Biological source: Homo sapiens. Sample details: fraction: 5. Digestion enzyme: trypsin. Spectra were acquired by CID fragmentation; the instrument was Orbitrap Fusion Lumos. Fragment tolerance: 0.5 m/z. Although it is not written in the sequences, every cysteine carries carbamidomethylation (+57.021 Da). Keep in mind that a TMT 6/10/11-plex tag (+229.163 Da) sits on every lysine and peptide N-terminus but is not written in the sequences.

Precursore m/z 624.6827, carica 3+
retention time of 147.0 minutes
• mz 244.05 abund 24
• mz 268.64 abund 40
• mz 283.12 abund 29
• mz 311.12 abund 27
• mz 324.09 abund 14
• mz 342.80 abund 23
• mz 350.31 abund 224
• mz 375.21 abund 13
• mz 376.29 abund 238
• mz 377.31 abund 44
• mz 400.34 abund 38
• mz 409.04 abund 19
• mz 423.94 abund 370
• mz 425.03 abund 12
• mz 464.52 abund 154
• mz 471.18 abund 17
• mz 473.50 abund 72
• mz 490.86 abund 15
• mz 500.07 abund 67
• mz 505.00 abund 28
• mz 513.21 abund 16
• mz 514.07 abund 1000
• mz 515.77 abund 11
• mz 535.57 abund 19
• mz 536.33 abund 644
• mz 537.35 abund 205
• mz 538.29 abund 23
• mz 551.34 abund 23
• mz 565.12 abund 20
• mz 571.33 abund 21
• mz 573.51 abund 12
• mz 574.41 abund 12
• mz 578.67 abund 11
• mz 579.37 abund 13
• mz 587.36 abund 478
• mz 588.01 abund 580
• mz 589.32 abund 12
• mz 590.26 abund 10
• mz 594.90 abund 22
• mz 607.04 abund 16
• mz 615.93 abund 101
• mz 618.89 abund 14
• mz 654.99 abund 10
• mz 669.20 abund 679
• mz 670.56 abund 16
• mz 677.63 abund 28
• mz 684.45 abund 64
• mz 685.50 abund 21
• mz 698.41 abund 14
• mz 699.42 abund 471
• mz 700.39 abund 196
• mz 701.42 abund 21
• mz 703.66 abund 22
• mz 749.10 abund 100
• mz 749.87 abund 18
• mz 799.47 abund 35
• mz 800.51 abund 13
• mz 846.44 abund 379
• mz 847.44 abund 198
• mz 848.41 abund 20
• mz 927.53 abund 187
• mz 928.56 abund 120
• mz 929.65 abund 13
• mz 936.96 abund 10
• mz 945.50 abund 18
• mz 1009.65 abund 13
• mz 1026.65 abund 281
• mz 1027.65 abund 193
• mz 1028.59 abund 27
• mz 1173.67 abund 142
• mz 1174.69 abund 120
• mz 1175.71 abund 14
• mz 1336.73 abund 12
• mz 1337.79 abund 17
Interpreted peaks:
y1 +K	376.29
y2 +C	536.33
y2^2+	268.64
y3 +Y	699.42
y3^2+	350.31
y4 +F	846.44
y4^2+	423.94
y5 +V	945.50
y5^2+	473.50
y7^2+ +DQ	594.90
b3 +LDL	571.33
b4 +L	684.45
b5 +D	799.47
b5^2+	400.34
b6 +Q	927.53
b6^2+	464.52
b7 +V	1026.65
b7^2+	514.07
b8 +F	1173.67
b8^2+	587.36
b9 +Y	1336.73
b9^2+	669.20
b10^2+ +C	749.10
b7-H2O^2+	505.00
y1 M+1	377.31
b4 M+1	685.50
y3 M+1	700.39
b5 M+1	800.51
y4 M+1	847.44
b6 M+1	928.56
b7 M+1	1027.65
b8 M+1	1174.69
Likeliest peptide: LDLLDQVFYCK
Est. probability: 0.99
Precursor mass error: -0.3 ppm | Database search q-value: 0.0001 | From protein: FYVE, RhoGEF and PH domain-containing protein 4 (FGD4, Q96M96) | Species: Homo sapiens | Observed mass: 1871.026 Da | Order not shown by the fragments: L1-L3